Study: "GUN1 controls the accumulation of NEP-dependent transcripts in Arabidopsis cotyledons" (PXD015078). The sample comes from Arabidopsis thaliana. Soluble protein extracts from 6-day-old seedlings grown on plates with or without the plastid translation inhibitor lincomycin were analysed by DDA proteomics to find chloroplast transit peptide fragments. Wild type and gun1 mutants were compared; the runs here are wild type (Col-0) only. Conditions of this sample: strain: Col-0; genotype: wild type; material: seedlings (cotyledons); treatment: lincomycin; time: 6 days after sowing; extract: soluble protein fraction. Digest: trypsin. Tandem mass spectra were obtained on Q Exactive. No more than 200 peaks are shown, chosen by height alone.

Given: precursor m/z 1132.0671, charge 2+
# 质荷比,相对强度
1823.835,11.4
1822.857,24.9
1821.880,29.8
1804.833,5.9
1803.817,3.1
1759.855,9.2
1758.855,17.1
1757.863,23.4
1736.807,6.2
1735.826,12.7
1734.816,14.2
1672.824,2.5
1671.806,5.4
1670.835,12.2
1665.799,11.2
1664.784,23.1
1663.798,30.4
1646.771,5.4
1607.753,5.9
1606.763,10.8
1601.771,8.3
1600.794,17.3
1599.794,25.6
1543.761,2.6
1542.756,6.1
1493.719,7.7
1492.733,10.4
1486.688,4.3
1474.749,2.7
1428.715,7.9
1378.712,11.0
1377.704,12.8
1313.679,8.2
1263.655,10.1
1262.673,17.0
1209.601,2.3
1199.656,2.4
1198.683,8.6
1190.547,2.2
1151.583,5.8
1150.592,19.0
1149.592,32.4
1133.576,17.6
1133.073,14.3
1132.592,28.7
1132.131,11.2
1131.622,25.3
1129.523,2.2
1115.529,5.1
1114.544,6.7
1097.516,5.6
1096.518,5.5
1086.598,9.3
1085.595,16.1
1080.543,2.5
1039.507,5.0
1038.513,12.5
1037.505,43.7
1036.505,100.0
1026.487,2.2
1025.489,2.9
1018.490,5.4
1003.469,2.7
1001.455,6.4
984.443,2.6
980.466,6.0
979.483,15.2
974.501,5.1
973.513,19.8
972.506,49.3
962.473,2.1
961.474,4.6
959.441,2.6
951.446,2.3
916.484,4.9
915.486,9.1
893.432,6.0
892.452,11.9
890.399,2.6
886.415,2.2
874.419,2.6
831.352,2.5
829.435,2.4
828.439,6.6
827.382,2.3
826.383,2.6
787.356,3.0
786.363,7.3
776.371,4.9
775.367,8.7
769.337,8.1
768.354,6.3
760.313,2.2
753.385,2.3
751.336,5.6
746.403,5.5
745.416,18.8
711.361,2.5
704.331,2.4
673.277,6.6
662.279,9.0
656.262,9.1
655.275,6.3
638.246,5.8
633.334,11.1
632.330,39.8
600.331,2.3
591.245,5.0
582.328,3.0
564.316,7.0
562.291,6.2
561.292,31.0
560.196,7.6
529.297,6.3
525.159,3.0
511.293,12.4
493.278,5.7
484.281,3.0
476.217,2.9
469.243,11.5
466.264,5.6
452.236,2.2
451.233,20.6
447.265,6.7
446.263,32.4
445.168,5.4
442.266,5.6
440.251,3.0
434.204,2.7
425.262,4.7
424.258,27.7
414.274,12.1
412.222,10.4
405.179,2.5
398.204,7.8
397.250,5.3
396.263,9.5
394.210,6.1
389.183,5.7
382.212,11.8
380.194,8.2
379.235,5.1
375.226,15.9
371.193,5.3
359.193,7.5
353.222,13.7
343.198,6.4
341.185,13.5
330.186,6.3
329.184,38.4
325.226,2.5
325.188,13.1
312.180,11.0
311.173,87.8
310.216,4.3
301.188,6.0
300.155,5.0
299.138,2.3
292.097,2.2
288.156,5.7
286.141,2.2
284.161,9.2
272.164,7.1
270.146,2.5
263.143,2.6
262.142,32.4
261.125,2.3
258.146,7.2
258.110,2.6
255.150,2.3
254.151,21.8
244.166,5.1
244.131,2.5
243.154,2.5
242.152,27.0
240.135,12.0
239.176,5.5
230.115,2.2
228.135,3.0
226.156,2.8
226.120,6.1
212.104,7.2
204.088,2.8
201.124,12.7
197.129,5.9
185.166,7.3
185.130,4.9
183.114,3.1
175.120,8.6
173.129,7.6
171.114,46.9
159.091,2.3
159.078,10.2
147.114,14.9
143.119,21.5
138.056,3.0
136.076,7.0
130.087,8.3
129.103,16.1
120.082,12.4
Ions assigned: 147.114: y1, 262.142: y2, 375.226: y3, 446.263: y4, 561.292: y5, 632.330: y6, 745.416: y7, 892.452: y8, 979.483: y9, 1036.505: y10, 1149.592: y11, 1262.673: y12, 1377.704: y13, 1492.733: y14, 1606.763: y15, 1663.798: y16, 1821.880: y18, 171.114: b2, 242.152: b3, 329.184: b4, 442.266: b5, 529.297: b6, 1001.455: b11, 1114.544: b12, 129.103: y1-18, 130.087: y1-17, 244.131: y2-18, 915.486: y9-64, 961.474: y9-18, 972.506: y10-64, 1018.490: y10-18, 1085.595: y11-64, 1198.683: y12-64, 1599.794: y16-64, 1646.771: y16-17, 1670.835: y17-64, 1757.863: y18-64, 1804.833: y18-17, 311.173: b4-18, 424.258: b5-18, 511.293: b6-18, 582.328: b7-18, 984.443: b11-17, 1097.516: b12-17, 143.119: a2, 301.188: a4, 414.274: a5, 159.078: int(AS), 173.129: int(SI-28), 183.114: int(SI-18), 185.130: int(IA), 201.124: int(SI), 240.135: int(VAS-18), 254.151: int(ASI-18), 258.110: int(ADA), 258.146: int(VAS), 270.146: int(SIS-18), 272.164: int(ASI), 288.156: int(SIS), 292.097: int(GSM(ox)), 300.155: int(IAD), 359.193: int(ASIS), 371.193: int(IADA), 243.154: b3 13C, 263.143: y2 13C, 330.186: b4 13C, 425.262: b5-18 13C, 447.265: y4 13C, 562.291: y5 13C, 633.334: y6 13C, 916.484: y9-64 13C, 962.473: y9-18 13C, 973.513: y10-64 13C, 1037.505: y10 13C, 1038.513: y10 13C2, 1086.598: y11-64 13C, 1150.592: y11 13C, 1378.712: y13 13C, 1600.794: y16-64 13C, 1607.753: y15 13C, 1758.855: y18-64 13C, 1759.855: y18-64 13C2
Potential peptides:
* AVASISAGNDDLIGSM(ox)IADAIDK (confidence 99%)
Formula: C94H159N25O37S; Calculated mass: 2262.1049 Da; Mass error: +6.5 ppm; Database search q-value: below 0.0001; Precursor neutral mass: 2262.120 Da; Order not shown by the fragments: A1-V2